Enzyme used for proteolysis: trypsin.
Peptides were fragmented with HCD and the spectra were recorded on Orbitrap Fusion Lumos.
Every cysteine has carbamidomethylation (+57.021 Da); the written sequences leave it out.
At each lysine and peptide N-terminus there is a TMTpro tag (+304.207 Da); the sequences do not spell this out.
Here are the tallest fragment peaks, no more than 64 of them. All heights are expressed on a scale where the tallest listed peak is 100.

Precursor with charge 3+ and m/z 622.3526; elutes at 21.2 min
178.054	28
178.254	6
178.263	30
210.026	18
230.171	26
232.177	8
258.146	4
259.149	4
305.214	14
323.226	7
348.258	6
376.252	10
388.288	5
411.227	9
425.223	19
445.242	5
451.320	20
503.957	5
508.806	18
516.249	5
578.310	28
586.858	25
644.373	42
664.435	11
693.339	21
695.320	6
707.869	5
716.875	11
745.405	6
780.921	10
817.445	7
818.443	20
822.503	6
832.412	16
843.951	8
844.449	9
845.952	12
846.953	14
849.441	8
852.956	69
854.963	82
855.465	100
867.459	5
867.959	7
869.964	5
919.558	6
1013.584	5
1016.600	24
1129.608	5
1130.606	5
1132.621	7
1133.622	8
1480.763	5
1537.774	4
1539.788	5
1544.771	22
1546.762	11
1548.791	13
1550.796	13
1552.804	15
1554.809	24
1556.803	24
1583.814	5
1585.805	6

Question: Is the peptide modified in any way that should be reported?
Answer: Yes, the following: deamidation on N3.

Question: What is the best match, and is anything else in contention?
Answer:
1. ASN(+0.98)DRPPGTGGVK (prob. 99%)

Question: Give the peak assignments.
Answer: 305.214 is tag ion, 348.258 is a1, 376.252 is b1, 425.223 is b5++, 451.320 is y1, 508.806 is y8++, 578.310 is b3, 586.858 is y9++, 644.373 is y10++, 664.435 is y4, 693.339 is b4, 707.869 is b12++, 745.405 is y12++, 822.503 is y6, 832.412 is b5-NH3, 849.441 is b5, 919.558 is y7, 1016.600 is y8

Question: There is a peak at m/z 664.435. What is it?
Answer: The signal at m/z 664.435 corresponds to y4, namely the last 4 residues (GGVK), charge 1+.

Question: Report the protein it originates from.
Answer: Adenylosuccinate synthetase isozyme 1 (Adss1, P28650), residues 6 to 18.

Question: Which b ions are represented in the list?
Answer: b1, b3, b4, b5 and b12.